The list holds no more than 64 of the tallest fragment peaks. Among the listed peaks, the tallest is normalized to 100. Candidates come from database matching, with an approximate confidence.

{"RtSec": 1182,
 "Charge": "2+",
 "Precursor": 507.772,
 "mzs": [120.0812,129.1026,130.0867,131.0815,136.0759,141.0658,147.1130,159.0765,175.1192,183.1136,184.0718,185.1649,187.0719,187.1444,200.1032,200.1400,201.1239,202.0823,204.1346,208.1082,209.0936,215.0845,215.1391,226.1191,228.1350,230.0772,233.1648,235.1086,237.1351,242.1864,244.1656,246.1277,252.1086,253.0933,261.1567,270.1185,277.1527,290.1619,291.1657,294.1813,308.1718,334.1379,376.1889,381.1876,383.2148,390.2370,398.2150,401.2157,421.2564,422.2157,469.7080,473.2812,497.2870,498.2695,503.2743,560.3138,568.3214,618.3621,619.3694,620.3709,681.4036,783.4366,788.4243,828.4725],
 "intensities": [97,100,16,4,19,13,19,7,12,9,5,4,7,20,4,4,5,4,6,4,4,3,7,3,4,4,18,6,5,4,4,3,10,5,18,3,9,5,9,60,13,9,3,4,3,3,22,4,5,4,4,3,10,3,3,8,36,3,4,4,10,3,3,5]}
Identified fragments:
120.0812: Imm-F
129.1026: y1-H2O
130.0867: y1-NH3
147.1130: y1
159.0765: a2
187.0719: b2
261.1567: y2
308.1718: AVH internal
334.1379: b3
376.1889: DFI internal
381.1876: y3-NH3
398.2150: y3
421.2564: IAVH internal
422.2157: AVHN internal
497.2870: y4
568.3214: y5
681.4036: y6
828.4725: y7
Putative IDs:
1. ADFIAVHNK, probability 0.99
PTMs: none; Molecular formula: C46H71N13O13; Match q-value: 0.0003; Measured neutral mass: 1013.529 Da

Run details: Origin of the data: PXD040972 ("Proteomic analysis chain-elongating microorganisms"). Sample conditions: organism: Clostridium kluyveri-dominated enrichment culture; material: cell pellet; medium: mineral medium. The digest was prepared with trypsin. Instrument: Q Exactive (fragmentation by HCD).